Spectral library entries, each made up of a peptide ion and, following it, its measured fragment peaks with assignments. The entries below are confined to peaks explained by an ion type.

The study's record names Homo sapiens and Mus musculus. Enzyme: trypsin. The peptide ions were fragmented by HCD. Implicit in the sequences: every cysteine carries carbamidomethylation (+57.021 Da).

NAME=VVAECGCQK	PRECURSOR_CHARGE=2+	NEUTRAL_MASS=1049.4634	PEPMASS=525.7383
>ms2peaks
peak(129.103, 16.9) y1-H2O
peak(147.113, 7.4) y1
peak(171.114, 5.5) VA internal
peak(171.149, 100.0) a2
peak(173.092, 5.6) AE-CO internal
peak(199.144, 37.7) b2
peak(201.087, 6.9) AE internal
peak(258.146, 5.4) y2-NH3
peak(275.173, 5.9) y2
peak(492.222, 13.2) y4
peak(652.254, 25.3) y5
peak(781.297, 13.4) y6
peak(852.336, 63.5) y7
peak(951.402, 8.0) y8
Estimated confidence: confident

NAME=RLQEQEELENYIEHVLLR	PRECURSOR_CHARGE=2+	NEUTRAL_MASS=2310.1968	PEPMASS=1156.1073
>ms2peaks
peak(110.072, 14.4) imm(H)
peak(157.109, 6.1) y1-H2O
peak(175.119, 39.5) y1
peak(401.289, 5.5) y3
peak(527.295, 14.0) b4
peak(637.415, 36.3) y5
peak(784.395, 10.4) b6
peak(906.432, 13.9) b14^2+
peak(913.438, 10.2) b7
peak(955.974, 11.8) b15^2+
peak(1012.507, 12.6) b16^2+
peak(1042.607, 5.1) y8
peak(1069.046, 6.8) b17^2+
peak(1147.600, 100.0) precursor-NH3^2+
peak(1269.622, 5.0) b10
peak(1285.694, 5.0) y10
peak(1398.765, 11.4) y11
peak(1527.807, 8.8) y12
peak(1545.746, 6.6) b12
peak(1674.805, 23.6) b13
peak(1784.914, 6.5) y14
peak(2137.104, 5.6) b17
Estimated confidence: confident